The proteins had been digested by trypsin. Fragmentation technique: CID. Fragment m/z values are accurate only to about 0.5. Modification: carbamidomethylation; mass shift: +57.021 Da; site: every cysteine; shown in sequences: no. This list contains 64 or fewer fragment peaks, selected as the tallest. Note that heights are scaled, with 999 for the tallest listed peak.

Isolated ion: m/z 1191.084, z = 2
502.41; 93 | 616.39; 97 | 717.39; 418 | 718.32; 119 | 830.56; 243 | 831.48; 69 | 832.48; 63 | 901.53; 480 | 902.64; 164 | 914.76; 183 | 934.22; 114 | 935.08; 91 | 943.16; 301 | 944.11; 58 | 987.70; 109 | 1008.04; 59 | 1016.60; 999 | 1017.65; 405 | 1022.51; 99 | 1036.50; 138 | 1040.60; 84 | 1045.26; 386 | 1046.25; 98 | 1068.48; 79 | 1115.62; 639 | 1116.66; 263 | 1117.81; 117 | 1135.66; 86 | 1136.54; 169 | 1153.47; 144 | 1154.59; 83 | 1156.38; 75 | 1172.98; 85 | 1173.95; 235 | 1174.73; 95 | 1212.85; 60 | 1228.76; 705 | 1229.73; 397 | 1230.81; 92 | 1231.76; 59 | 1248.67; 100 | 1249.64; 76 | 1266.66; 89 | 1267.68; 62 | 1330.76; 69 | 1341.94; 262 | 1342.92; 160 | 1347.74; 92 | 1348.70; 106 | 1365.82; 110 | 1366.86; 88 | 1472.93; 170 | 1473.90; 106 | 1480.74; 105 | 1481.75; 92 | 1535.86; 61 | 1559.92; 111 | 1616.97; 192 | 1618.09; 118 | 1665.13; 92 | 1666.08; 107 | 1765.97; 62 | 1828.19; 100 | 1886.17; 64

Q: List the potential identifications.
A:
1) YEGFGPNGSMIIVDALTNNVNR	99%

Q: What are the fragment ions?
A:
  1016.60 y9
  1228.76 y11
  1115.62 y10
  901.53 y8
  717.39 y6
  1017.65 y9 iso1
  1229.73 y11 iso1
  1045.26 y20 2+
  943.16 y18 2+
  1116.66 y10 iso1
  1341.94 y12
  830.56 y7
  1616.97 y15
  914.76 y17 2+
  1472.93 y13
  1136.54 b11-NH3
  902.64 y8 iso1
  1342.92 y12 iso1
  1153.47 b11
  718.32 y6 iso1
  1618.09 y15 iso1
  934.22 y18-H2O 2+
  1559.92 y14
  1365.82 b13
  1473.90 y13 iso1
  1348.70 b13-NH3
  1480.74 b14
  1248.67 b12-H2O
  1022.51 b10-H2O
  616.39 y5
  502.41 y4
  1481.75 b14 iso1
  1347.74 b13-H2O
  1266.66 b12
  1366.86 b13 iso1
  1135.66 b11-H2O
  1040.60 b10
  1154.59 b11 iso1
  831.48 y7 iso1
  1765.97 b17
  1267.68 b12 iso1

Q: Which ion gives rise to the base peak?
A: That's y9 at m/z 1016.60, in other words the last 9 residues (DALTNNVNR), charge 1+.